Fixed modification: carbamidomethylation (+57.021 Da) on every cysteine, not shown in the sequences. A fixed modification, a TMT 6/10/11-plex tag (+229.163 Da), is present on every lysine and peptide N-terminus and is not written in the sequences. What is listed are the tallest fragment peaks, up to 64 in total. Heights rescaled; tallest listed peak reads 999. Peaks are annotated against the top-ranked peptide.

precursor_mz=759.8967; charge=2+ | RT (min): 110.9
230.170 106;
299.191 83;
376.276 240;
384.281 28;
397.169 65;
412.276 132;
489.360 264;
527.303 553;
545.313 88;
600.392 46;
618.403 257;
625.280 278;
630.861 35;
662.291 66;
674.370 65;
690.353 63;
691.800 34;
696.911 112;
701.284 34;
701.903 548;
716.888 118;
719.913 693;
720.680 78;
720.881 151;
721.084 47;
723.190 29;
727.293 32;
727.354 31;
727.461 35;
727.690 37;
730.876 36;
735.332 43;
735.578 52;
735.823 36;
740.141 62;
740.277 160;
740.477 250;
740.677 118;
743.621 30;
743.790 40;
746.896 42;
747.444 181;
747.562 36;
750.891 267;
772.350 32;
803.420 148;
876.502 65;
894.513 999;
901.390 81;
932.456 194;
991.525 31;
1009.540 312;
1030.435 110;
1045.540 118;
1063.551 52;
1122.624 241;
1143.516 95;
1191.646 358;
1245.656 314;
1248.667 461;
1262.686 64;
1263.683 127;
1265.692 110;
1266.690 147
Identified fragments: 376.276: y1 +K | 489.360: y2 +L | 618.403: y3 +E | 747.444: y4 +E | 894.513: y5 +F | 1009.540: y6 +D | 1122.624: y7 +I | 397.169: b1 +S[+79.9663] | 625.280: b3 +ID | 772.350: b4 +F | 901.390: b5 +E | 1030.435: b6 +E | 1143.516: b7 +L | 600.392: y3-H2O | 876.502: y5-H2O | 991.525: y6-H2O | 412.276: b2-H3PO4 | 527.303: b3-H3PO4 | 674.370: b4-H3PO4 | 803.420: b5-H3PO4 | 932.456: b6-H3PO4 | 1045.540: b7-H3PO4 | 750.891: prec-H2O^2 | 230.170: whole tag
Rank 1: S[+79.9663]IDFEELK
How sure: 0.99
Formula: C60[13C]8H110N11[15N]2O23P
Explained intensity: 50%
Cleavages seen: 7 of 7
Organism: Plasmodium falciparum
Observed mass: 1517.779 Da

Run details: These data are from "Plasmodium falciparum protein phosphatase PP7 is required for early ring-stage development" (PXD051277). Organism: Plasmodium falciparum 3D7. Digested with trypsin. For these measurements the instrument was Orbitrap Eclipse and fragmentation was done by CID.